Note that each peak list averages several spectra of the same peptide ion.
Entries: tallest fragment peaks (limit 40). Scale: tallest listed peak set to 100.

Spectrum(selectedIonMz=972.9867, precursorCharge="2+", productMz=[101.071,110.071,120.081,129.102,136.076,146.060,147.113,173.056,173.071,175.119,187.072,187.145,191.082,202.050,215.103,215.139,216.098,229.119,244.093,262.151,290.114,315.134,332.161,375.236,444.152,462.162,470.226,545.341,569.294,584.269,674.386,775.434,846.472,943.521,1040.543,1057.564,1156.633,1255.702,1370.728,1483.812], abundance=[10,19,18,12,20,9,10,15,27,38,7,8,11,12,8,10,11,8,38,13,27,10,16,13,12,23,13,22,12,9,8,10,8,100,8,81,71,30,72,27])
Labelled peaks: 175.119 y1 +R; 262.151 y2 +S; 375.236 y3 +I; 545.341 y5 +AV; 674.386 y6 +E; 775.434 y7 +T; 846.472 y8 +A; 943.521 y9 +P; 1057.564 y10 +N; 1156.633 y11 +V; 1255.702 y12 +V; 1370.728 y13 +D; 1483.812 y14 +I; 173.056 b2 +GD; 244.093 b3 +A; 462.162 b4 +W[Dioxidation]; 1040.543 y10-NH3; 444.152 b4-H2O; 216.098 a3; 187.072 int. DA; 215.103 int. DV; 229.119 int. ID; 290.114 int. AW[Dioxidation]; 332.161 int. W[Dioxidation]I; 470.226 int. PATEA; 569.294 int. PATEAV
Call: GDAW[Dioxidation]IDVVNPATEAVISR
Est. probability: 0.99
Formula: C84H133N23O30; Share of listed intensity explained: 79%; Cleavages seen: 15 of 17; Organism: Escherichia coli; Residues whose order the peaks leave open: G1-D2, A14-V15

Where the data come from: The sample comes from Escherichia coli. Peptides were fragmented with HCD.